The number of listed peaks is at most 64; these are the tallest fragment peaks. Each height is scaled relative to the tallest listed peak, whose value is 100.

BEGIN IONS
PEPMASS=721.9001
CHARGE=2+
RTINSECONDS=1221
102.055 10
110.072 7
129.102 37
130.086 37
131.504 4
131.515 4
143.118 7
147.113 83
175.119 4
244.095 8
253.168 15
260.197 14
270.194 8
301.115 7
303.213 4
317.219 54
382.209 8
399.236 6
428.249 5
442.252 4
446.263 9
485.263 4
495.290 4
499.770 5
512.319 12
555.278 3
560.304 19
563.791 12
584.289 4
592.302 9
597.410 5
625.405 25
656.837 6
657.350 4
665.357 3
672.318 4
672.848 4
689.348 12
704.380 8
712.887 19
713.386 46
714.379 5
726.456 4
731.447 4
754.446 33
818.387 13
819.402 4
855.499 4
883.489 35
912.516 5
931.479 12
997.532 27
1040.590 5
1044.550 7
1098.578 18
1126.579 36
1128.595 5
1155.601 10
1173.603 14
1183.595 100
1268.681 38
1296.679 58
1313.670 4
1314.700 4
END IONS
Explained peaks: 147.113 y1 +K | 260.197 y2 +I | 317.219 y3 +G | 446.263 y4 +E | 560.304 y5 +N | 689.348 y6 +E | 818.387 y7 +E | 931.479 y8 +L | 1044.550 y9 +L | 1173.603 y10 +E | 665.357 y11++ +R | 270.194 b2 +LR | 399.236 b3 +E | 512.319 b4 +L | 625.405 b5 +L | 754.446 b6 +E | 883.489 b7 +E | 442.252 b7++ | 997.532 b8 +N | 1126.579 b9 +E | 563.791 b9++ | 1183.595 b10 +G | 592.302 b10++ | 1296.679 b11 +I | 129.102 y1-H2O | 130.086 y1-NH3 | 428.249 y4-H2O | 672.318 y6-NH3 | 1155.601 y10-H2O | 656.837 y11-NH3++ | 253.168 b2-NH3 | 382.209 b3-NH3 | 495.290 b4-NH3 | 555.278 b9-NH3++ | 597.410 a5 | 726.456 a6 | 855.499 a7 | 1098.578 a9 | 1268.681 a11 | 712.887 precursor-H2O++ | 713.386 precursor-NH3++ | 244.095 int EN | 301.115 int NEG | 485.263 int ELLE | 102.055 E immonium
Best match: LRELLEENEGIK, high
Mods: none; Molecular formula: C62H107N17O22; Calculated monoisotopic mass: 1441.7777 Da; Error: +5.5 ppm; Intensity explained: 91%; Bonds covered: 11 of 11; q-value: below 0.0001; Taxon: Methanococcus maripaludis; Neutral mass: 1441.786 Da

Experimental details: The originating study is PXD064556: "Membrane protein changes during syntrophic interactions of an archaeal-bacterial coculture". The study covers Nitratidesulfovibrio vulgaris str. Hildenborough and Methanococcus maripaludis S2. The sample: treatment: monoculture; material: whole cells; medium: CCMA medium, anaerobic, 37 °C; time: stationary phase. Digestion: trypsin. These are HCD spectra acquired on Orbitrap Exploris 480.